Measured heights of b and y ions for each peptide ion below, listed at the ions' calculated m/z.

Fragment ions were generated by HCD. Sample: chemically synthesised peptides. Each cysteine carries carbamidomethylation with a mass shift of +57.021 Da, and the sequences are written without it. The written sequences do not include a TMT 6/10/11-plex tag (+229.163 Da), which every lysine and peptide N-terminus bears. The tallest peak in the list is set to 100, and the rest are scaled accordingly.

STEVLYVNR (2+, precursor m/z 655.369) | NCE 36
175.12 75 y1
317.20 10 b1
388.23 5 y3
547.29 46 b3
551.29 9 y4
646.36 100 b4
664.38 11 y5
759.45 91 b5
763.45 25 y6
892.49 12 y7
922.51 53 b6
993.54 24 y8
1021.58 14 b7

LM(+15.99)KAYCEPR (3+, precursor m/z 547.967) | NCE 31
175.12 8 y1
272.17 100 y2
343.25 3 b1
424.28 1 b3++
459.80 3 b4++
541.33 5 b5++
576.81 2 y7++
621.34 5 b6++
650.32 2 y8++
685.86 70 b7++
724.31 1 y5
734.39 2 b8++
795.35 2 y6
1152.60 1 y7

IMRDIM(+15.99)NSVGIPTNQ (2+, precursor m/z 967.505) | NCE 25
147.08 3 y1
261.12 10 y2
343.25 3 b1
362.17 3 y3
459.22 100 y4
572.30 2 y5
603.81 1 b8++
629.33 3 y6
653.35 3 b9++
681.86 10 b10++
738.40 27 b11++
745.42 4 b4
786.93 3 b12++
837.45 4 b13++
858.51 2 b5
894.47 11 b14++
1005.54 2 b6
1119.59 1 b7
1206.62 2 b8
1305.69 7 b9
1362.71 2 b10
1475.79 45 b11

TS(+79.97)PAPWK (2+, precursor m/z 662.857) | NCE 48
331.22 40 b1
376.28 100 y1
498.22 2 b2
562.36 27 y2
659.41 74 y3
666.31 1 b4
730.44 9 y4
827.50 7 y5

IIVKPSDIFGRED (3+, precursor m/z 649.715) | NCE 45
134.04 7 y1
263.09 4 y2
343.25 100 b1
419.19 6 y3
456.34 70 b2
456.84 37 b4++
476.21 12 y4
548.88 3 b6++
555.41 32 b3
606.39 89 b7++
623.28 10 y5
662.93 7 b8++
696.87 3 y10++
736.36 58 y6
746.40 4 y11++
764.98 2 b10++
802.95 5 y12++
851.39 5 y7
938.42 5 y8
1035.47 27 y9
1392.73 2 y10

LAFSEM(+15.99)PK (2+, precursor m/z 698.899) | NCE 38
343.25 87 b1
376.28 19 y1
414.29 69 b2
473.33 100 y2
561.36 31 b3
648.39 19 b4
777.43 34 b5
836.44 3 y5
924.47 3 b6
1054.54 2 y7

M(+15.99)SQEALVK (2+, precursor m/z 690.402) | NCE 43
376.28 100 y1
377.21 10 b1
464.24 2 b2
475.34 51 y2
588.43 30 y3
592.30 2 b3
659.47 28 y4
721.34 5 b4
788.51 12 y5
792.38 5 b5
905.46 3 b6
916.57 13 y6
1003.60 13 y7

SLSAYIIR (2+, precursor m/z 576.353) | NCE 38
175.12 100 y1
288.20 8 y2
317.20 22 b1
401.29 4 y3
430.29 10 b2
517.32 15 b3
564.35 5 y4
588.36 69 b4
635.39 6 y5
722.42 14 y6
751.42 85 b5
835.50 12 y7
864.50 39 b6
977.59 11 b7

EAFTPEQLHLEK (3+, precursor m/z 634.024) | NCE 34
359.21 10 b1
376.28 35 y1
378.23 59 y4++
430.25 11 b2
434.78 8 y5++
498.81 4 y6++
505.32 83 y2
563.33 5 y7++
577.32 23 b3
611.85 9 y8++
618.40 100 y3
641.84 17 b9++
662.38 2 y9++
678.37 70 b4
698.38 5 b10++
755.46 40 y4
762.90 4 b11++
771.43 2 y11++
868.55 7 y5
904.46 18 b6
996.60 2 y6
1032.52 20 b7
1145.60 17 b8
1222.70 1 y8

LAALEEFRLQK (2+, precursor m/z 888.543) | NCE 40
343.25 100 b1
376.28 44 y1
414.29 87 b2
460.80 14 y5++
485.33 79 b3
504.33 29 y2
525.32 11 y6++
580.34 16 b8++
589.84 2 y7++
598.41 40 b4
617.42 38 y3
636.88 2 b9++
646.38 4 y8++
681.90 3 y9++
700.91 5 b10++
717.42 7 y10++
727.46 46 b5
773.52 8 y4
856.50 41 b6
920.59 55 y5
1003.57 17 b7
1049.63 30 y6
1159.67 11 b8
1178.67 22 y7
1272.75 5 b9
1291.76 24 y8
1362.79 33 y9
1400.81 7 b10
1433.83 55 y10

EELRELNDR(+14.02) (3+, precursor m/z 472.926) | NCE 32
189.13 71 y1
266.15 1 y4++
304.16 5 y2
359.21 15 b1
379.22 12 b4++
408.72 2 y6++
418.20 16 y3
443.75 6 b5++
465.26 100 y7++
488.26 72 b2
500.29 3 b6++
529.78 7 y8++
531.29 13 y4
557.31 5 b7++
601.34 7 b3
614.82 33 b8++
660.33 12 y5

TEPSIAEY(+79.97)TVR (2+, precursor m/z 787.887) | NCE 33
175.12 47 y1
274.19 6 y2
331.22 35 b1
375.24 4 y3
460.26 100 b2
557.31 3 b3
558.26 3 y9++
618.26 18 y4
644.35 11 b4
757.43 25 b5
818.34 19 y6
828.47 20 b6
931.43 7 y7
957.51 22 b7
1018.46 5 y8
1115.51 73 y9
1200.54 6 b8
1244.56 8 y10
1301.59 6 b9
1400.65 11 b10

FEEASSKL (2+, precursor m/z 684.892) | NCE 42
132.10 7 y1
377.24 60 b1
489.36 19 y2
506.28 75 b2
576.39 31 y3
619.35 14 b7++
635.32 100 b3
663.42 38 y4
706.36 49 b4
734.46 40 y5
793.39 36 b5
863.50 24 y6
880.42 23 b6
992.55 24 y7